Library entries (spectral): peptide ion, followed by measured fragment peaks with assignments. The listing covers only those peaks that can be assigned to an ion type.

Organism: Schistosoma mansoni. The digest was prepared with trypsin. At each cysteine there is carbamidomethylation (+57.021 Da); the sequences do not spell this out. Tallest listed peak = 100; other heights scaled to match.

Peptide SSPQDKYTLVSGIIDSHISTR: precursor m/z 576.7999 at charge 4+
175.071 / 7.6 = b(2), 175.119 / 41.5 = y(1), 240.134 / 52.8 = internal-SGI-H2O, 244.129 / 6.8 = a(3), 258.145 / 58.5 = internal-SGI, 341.144 / 7.9 = internal-PQD, 363.198 / 27.8 = y(3), 425.214 / 21.5 = internal-SHIS
469.243 / 9.8 = internal-PQDK, 476.283 / 36.8 = y(4), 613.344 / 10.4 = y(5), 632.304 / 6.8 = internal-PQDKY, 700.372 / 42.7 = y(6), 733.348 / 8.1 = internal-PQDKYT, 815.402 / 100.0 = y(7), 846.436 / 17.9 = b(16)^2
907.414 / 7.3 = b(8), 928.486 / 69.3 = y(8), 1185.622 / 16.1 = y(11)
Match probability: 99%

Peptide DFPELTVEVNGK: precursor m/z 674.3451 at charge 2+
102.055 / 2.9 = immonium E, 120.081 / 41.2 = immonium F, 129.102 / 21.8 = y(1)-H2O, 130.086 / 4.9 = y(1)-NH3, 147.112 / 7.7 = y(1), 173.129 / 8.4 = internal-TV-CO, 199.108 / 55.4 = internal-PE-CO, 201.123 / 7.6 = internal-TV
204.134 / 13.5 = y(2), 215.139 / 5.5 = internal-LT, 227.103 / 100.0 = internal-PE, 229.118 / 3.5 = internal-VE, 235.108 / 79.2 = a(2), 263.102 / 8.0 = b(2), 301.151 / 11.0 = y(3)-NH3, 318.177 / 35.5 = y(3)
330.166 / 9.9 = internal-TVE, 340.187 / 31.3 = internal-PEL, 400.220 / 4.4 = y(4)-NH3, 417.246 / 27.7 = y(4), 429.235 / 3.6 = internal-TVEV, 441.235 / 7.1 = internal-PELT, 443.251 / 3.6 = internal-ELTV, 528.280 / 5.4 = y(5)-H2O
540.302 / 2.7 = internal-PELTV, 546.288 / 27.3 = y(5), 645.356 / 38.0 = y(6), 669.345 / 6.3 = internal-PELTVE, 729.384 / 3.0 = y(7)-NH3, 746.404 / 77.5 = y(7), 841.474 / 6.7 = y(8)-H2O, 842.466 / 5.3 = y(8)-NH3
859.488 / 92.9 = y(8), 970.514 / 15.2 = y(9)-H2O, 988.531 / 55.1 = y(9), 1085.579 / 25.9 = y(10)
Match probability: 99%

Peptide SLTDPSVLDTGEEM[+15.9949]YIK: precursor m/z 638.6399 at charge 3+
136.076 / 20.4 = immonium Y, 147.113 / 18.4 = y(1), 159.077 / 4.2 = internal-TG, 159.113 / 6.0 = internal-SV-CO, 167.081 / 20.0 = internal-PS-H2O, 173.128 / 100.0 = a(2), 183.113 / 4.1 = b(2)-H2O, 185.092 / 21.0 = internal-PS
187.071 / 4.7 = internal-GE, 187.108 / 4.8 = internal-SV, 189.087 / 7.4 = internal-TD-CO, 199.071 / 4.1 = internal-TD-H2O, 201.123 / 39.4 = b(2), 217.082 / 9.1 = internal-TD, 229.118 / 15.6 = internal-LD, 260.197 / 7.5 = y(2)
284.160 / 21.8 = b(3)-H2O, 302.171 / 4.6 = b(3), 397.245 / 5.4 = internal-PSVL, 399.187 / 6.3 = b(4)-H2O, 417.198 / 8.7 = b(4), 423.260 / 9.3 = y(3), 506.298 / 8.8 = y(4)-CH4SO, 512.272 / 15.8 = internal-PSVLD
570.297 / 13.6 = y(4), 583.274 / 6.7 = b(6)-H2O, 613.319 / 4.0 = internal-PSVLDT, 635.340 / 13.1 = y(5)-CH4SO, 682.341 / 24.3 = b(7)-H2O, 699.337 / 14.4 = y(5), 700.350 / 32.9 = b(7), 764.381 / 5.7 = y(6)-CH4SO
821.404 / 28.4 = y(7)-CH4SO, 828.375 / 9.2 = y(6), 885.401 / 40.4 = y(7), 922.455 / 23.1 = y(8)-CH4SO, 986.452 / 27.7 = y(8), 1037.480 / 34.1 = y(9)-CH4SO, 1083.469 / 16.1 = y(9)-H2O, 1101.478 / 31.8 = y(9)
1150.558 / 16.5 = y(10)-CH4SO, 1196.546 / 11.5 = y(10)-H2O, 1214.558 / 16.4 = y(10)
Match probability: 99%

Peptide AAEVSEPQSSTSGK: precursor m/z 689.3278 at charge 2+
102.055 / 9.8 = immonium E, 115.087 / 13.9 = a(2), 129.102 / 9.7 = y(1)-H2O, 130.086 / 3.5 = y(1)-NH3, 143.082 / 37.7 = b(2), 147.113 / 8.5 = y(1), 201.087 / 3.8 = internal-AE, 201.123 / 7.0 = internal-EV-CO
226.119 / 2.5 = internal-PQ, 229.118 / 2.0 = internal-EV, 272.124 / 28.2 = b(3), 291.167 / 1.9 = y(3), 343.198 / 3.9 = a(4), 371.194 / 1.9 = b(4), 392.213 / 2.8 = y(4), 479.249 / 2.8 = y(5)
566.280 / 14.7 = y(6), 677.315 / 2.2 = y(7)-NH3, 773.374 / 3.7 = y(8)-H2O, 791.389 / 100.0 = y(8), 920.431 / 6.1 = y(9), 1007.464 / 53.6 = y(10), 1106.532 / 9.6 = y(11)
Match probability: 99%